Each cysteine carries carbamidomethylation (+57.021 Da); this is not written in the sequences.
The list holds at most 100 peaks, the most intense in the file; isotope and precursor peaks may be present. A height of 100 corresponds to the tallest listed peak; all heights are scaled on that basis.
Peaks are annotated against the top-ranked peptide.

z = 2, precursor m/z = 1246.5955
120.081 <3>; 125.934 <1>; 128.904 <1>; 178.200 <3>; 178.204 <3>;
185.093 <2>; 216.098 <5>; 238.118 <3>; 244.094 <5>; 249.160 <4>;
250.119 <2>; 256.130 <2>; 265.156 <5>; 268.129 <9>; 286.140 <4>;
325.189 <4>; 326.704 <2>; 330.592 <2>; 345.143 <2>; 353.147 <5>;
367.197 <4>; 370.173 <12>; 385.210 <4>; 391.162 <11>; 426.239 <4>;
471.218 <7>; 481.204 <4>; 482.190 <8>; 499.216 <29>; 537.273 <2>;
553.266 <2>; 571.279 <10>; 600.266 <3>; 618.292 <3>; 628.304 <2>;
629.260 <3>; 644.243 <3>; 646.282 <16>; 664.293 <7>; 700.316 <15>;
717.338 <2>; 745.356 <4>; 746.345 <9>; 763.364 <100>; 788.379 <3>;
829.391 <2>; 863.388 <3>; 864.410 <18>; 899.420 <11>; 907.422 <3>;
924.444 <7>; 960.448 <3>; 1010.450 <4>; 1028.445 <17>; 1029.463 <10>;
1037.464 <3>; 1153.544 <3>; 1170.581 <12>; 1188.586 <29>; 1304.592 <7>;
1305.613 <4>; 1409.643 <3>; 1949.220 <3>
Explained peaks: 265.16 = y2, 763.36 = y7, 864.41 = y8, 1188.59 = y11, 1304.59 = b12, 745.36 = y7-H2O, 746.35 = y7-NH3, 960.45 = y9-H2O, 1170.58 = y11-H2O, 249.16 = a2, 185.09 = int. PS, 216.10 = int. NT, 238.12 = int. TPG-H2O, 244.09 = int. NE, 256.13 = int. TPG, 268.13 = int. PST-H2O, 286.14 = int. PST, 325.19 = int. PLN, 345.14 = int. TNE, 370.17 = int. NTPG, 385.21 = int. PSTV, 391.16 = int. NEF, 499.22 = int. PGTNE, 646.28 = int. PGTNEF, 120.08 = imm. F
First choice: LYPSTVGEEAQEPLNTPGTNEFV
Assignment confidence: weak
Other possibilities: none close
Observed mass: 2491.176 Da

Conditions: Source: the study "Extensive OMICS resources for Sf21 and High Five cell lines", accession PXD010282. The study's record names Spodoptera frugiperda and Trichoplusia ni. Sample details: strain: High Five; material: cells; extract: tryptic peptides, high pH reversed-phase prefractionated; method: MaxQuant Andromeda peak list, HCD FTMS. Digestion: trypsin. Note that fragments of known charge are reported as if singly charged.